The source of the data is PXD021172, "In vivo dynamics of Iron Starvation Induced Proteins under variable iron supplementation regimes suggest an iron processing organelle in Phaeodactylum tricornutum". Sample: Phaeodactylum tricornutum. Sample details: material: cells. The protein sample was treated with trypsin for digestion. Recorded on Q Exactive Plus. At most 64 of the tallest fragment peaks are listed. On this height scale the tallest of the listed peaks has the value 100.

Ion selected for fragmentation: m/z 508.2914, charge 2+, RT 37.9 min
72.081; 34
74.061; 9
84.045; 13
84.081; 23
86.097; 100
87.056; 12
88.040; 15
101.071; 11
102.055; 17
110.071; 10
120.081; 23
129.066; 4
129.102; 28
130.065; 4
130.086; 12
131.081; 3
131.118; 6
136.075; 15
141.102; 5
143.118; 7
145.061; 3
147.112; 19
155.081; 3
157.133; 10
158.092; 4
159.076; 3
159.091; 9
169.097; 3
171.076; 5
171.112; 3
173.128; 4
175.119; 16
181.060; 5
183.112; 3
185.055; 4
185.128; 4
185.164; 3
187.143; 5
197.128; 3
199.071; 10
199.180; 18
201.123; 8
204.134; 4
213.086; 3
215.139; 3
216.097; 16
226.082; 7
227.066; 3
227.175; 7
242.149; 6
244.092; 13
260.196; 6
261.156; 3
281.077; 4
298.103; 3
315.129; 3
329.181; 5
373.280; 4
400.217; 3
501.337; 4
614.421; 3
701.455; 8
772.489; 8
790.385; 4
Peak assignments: immonium E-H2O at 84.045, immonium K-NH3 at 84.081, immonium L/I at 86.097, a1 at 87.056, immonium Q at 101.071, immonium E at 102.055, y1-H2O at 129.102, y1-NH3 at 130.086, y1 at 147.112, a2 at 216.097, b2-H2O at 226.082, b2-NH3 at 227.066, b2 at 244.092, y2 at 260.196, b3-NH3 at 298.103, b3 at 315.129, SLQ internal at 329.181, y3 at 373.280, ASLQ internal at 400.217, y4 at 501.337, y5 at 614.421, y6 at 701.455, y7 at 772.489
ID: NEASLQLLK - 0.99
PTMs: none
Elemental formula: C44H78N12O15
Calculated mass: 1014.5710 Da
Share of listed intensity explained: 52%
Backbone bonds with an ion: 7 of 8
Protein: Uncharacterized protein (PHATRDRAFT_25521, B7FTD2)
Residues: 37-45
Taxon: Phaeodactylum tricornutum
Neutral mass: 1014.568 Da
Residues the ladder does not order: N1-E2